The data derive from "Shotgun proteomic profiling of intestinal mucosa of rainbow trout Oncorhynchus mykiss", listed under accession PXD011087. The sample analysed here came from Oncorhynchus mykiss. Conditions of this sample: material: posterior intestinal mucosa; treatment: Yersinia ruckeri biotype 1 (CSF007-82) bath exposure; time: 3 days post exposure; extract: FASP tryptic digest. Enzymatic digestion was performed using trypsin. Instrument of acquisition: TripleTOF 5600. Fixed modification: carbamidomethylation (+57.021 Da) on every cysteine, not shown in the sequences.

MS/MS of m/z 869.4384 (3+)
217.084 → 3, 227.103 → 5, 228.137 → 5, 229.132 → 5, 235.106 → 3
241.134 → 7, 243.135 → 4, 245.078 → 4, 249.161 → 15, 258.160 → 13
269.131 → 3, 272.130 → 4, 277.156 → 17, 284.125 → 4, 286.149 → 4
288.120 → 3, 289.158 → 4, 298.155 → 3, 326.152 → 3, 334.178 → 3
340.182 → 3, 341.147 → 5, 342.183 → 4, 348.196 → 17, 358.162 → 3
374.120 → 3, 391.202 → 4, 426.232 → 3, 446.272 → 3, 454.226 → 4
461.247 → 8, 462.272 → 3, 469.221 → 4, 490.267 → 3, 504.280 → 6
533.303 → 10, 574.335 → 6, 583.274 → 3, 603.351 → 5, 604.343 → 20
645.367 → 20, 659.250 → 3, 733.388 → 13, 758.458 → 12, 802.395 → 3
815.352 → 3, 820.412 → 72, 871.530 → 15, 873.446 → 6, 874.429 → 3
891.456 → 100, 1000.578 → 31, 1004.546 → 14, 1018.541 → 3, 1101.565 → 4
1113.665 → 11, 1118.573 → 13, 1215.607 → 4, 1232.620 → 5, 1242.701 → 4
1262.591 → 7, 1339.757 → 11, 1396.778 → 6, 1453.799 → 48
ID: IYAVGVGDIEDELNNLASEASTVAR (99%)
PTMs: none
Monoisotopic mass: 2605.2871 Da
Matched intensity: 56%
Bonds covered: 13 of 24
Neutral mass: 2605.293 Da
Fragment assignments: 217.084 -> SE internal, 229.132 -> y2-NH3+, 235.106 -> YA internal, 243.135 -> IE internal, 245.078 -> ED internal, 249.161 -> a2+, 277.156 -> b2+, 288.120 -> ASE internal, 334.178 -> YAV internal, 348.196 -> b3+, 358.162 -> DIE internal, 374.120 -> EDE internal, 446.272 -> y4+, 504.280 -> b5+, 533.303 -> y5+, 603.351 -> b6+, 604.343 -> y6+, 733.388 -> y7+, 802.395 -> y8-H2O+, 820.412 -> y8+, 873.446 -> y9-H2O+, 874.429 -> y9-NH3+, 891.456 -> y9+, 1004.546 -> y10+, 1101.565 -> y11-NH3+, 1118.573 -> y11+, 1215.607 -> y12-NH3+, 1232.620 -> y12+